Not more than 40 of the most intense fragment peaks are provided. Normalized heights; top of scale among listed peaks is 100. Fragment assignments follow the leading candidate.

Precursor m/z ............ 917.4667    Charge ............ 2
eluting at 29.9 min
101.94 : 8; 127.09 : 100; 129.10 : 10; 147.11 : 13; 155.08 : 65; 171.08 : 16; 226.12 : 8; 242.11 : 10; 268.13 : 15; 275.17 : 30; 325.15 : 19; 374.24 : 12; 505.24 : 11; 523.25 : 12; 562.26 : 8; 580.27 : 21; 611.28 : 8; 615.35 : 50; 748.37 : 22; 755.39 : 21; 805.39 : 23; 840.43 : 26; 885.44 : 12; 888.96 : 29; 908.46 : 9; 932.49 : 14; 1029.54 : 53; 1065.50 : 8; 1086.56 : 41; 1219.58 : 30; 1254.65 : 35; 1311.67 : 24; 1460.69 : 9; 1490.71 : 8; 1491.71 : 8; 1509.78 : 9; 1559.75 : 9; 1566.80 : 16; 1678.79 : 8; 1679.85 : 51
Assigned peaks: 147.11: y1; 275.17: y3; 1509.78: y16; 755.39: y16 2+; 1566.80: y17; 1679.85: y18; 840.43: y18 2+; 888.96: y19 2+; 155.08: b2; 268.13: b3; 325.15: b4; 1559.75: b17; 129.10: y1-H2O; 127.09: a2; 908.46: precursor-H2O 2+; 171.08: internal P(ox)G
Putative IDs:
#1 GPP(ox)GPPGPMGLRGVGDTGAK [0.40]
#2 something else [0.60]
Precursor neutral mass: 1832.919 Da

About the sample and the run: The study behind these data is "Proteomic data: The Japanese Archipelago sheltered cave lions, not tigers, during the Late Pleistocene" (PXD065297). Conditions of this sample: organism: Panthera tigris; material: bone; setting: modern museum specimen; extract: ammonium bicarbonate extraction, trypsin digestion. Cleavage enzyme: trypsin. Mass spectrometer Orbitrap Exploris 480, fragmentation HCD.